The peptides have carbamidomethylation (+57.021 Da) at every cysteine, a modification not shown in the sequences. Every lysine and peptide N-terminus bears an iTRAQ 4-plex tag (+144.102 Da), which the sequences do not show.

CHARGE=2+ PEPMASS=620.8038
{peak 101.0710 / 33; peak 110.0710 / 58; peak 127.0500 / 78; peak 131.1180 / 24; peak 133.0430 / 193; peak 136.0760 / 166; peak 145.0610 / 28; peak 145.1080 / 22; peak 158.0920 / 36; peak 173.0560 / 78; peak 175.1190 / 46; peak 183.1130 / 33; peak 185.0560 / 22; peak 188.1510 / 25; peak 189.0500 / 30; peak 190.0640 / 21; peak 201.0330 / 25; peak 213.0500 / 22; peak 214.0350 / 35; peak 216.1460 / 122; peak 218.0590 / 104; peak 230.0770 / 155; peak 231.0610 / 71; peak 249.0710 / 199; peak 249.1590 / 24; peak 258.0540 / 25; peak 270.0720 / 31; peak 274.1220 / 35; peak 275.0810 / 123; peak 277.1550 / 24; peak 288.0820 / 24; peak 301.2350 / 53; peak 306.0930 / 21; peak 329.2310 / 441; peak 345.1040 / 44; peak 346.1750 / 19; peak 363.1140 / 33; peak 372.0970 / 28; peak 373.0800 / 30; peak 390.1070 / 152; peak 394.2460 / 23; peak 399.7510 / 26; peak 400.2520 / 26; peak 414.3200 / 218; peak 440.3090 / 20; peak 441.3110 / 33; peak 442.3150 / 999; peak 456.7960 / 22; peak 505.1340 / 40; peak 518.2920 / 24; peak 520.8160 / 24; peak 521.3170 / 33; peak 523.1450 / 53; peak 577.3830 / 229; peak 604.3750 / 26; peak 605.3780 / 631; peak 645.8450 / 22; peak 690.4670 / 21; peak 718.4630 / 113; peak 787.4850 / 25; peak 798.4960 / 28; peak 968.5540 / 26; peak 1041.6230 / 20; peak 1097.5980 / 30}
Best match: ALLYLCGGDD, probability 99%
PTMs: only the fixed ones
Share of listed intensity explained: 82%
Protein: Annexin A2 (Anxa2, P07356)
Taxon: Mus musculus
Peaks accounted for:
{peak 101.0710 / 33 (?); peak 110.0710 / 58 (?); peak 127.0500 / 78 (?); peak 131.1180 / 24 (?); peak 133.0430 / 193 (Imm-C(cam)); peak 136.0760 / 166 (Imm-Y); peak 145.0610 / 28 (int. GD-CO); peak 145.1080 / 22 (whole tag); peak 158.0920 / 36 (?); peak 173.0560 / 78 (int. GD); peak 175.1190 / 46 (?); peak 183.1130 / 33 (?); peak 185.0560 / 22 (?); peak 188.1510 / 25 (a1); peak 189.0500 / 30 (?); peak 190.0640 / 21 (int. CG-CO); peak 201.0330 / 25 (?); peak 213.0500 / 22 (?); peak 214.0350 / 35 (?); peak 216.1460 / 122 (b1); peak 218.0590 / 104 (int. CG); peak 230.0770 / 155 (int. GGD); peak 231.0610 / 71 (y2-H2O); peak 249.0710 / 199 (y2); peak 249.1590 / 24 (int. LY-CO); peak 258.0540 / 25 (?); peak 270.0720 / 31 (?); peak 274.1220 / 35 (int. LC); peak 275.0810 / 123 (int. CGG); peak 277.1550 / 24 (int. LY); peak 288.0820 / 24 (y3-H2O); peak 301.2350 / 53 (a2); peak 306.0930 / 21 (y3); peak 329.2310 / 441 (b2); peak 345.1040 / 44 (y4-H2O); peak 346.1750 / 19 (?); peak 363.1140 / 33 (y4); peak 372.0970 / 28 (?); peak 373.0800 / 30 (?); peak 390.1070 / 152 (int. CGGD); peak 394.2460 / 23 (?); peak 399.7510 / 26 (?); peak 400.2520 / 26 (?); peak 414.3200 / 218 (a3); peak 440.3090 / 20 (?); peak 441.3110 / 33 (?); peak 442.3150 / 999 (b3); peak 456.7960 / 22 (?); peak 505.1340 / 40 (y5-H2O); peak 518.2920 / 24 (?); peak 520.8160 / 24 (?); peak 521.3170 / 33 (?); peak 523.1450 / 53 (y5); peak 577.3830 / 229 (a4); peak 604.3750 / 26 (?); peak 605.3780 / 631 (b4); peak 645.8450 / 22 (?); peak 690.4670 / 21 (a5); peak 718.4630 / 113 (b5); peak 787.4850 / 25 (?); peak 798.4960 / 28 (?); peak 968.5540 / 26 (?); peak 1041.6230 / 20 (?); peak 1097.5980 / 30 (?)}

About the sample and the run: Species of origin: Mus musculus. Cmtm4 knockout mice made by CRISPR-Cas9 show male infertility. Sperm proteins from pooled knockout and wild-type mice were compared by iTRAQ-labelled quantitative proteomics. The sample: material: sperm; itraq mix: Cmtm4 knockout and wild type. Proteins were proteolysed with trypsin. Instrument: Q Exactive.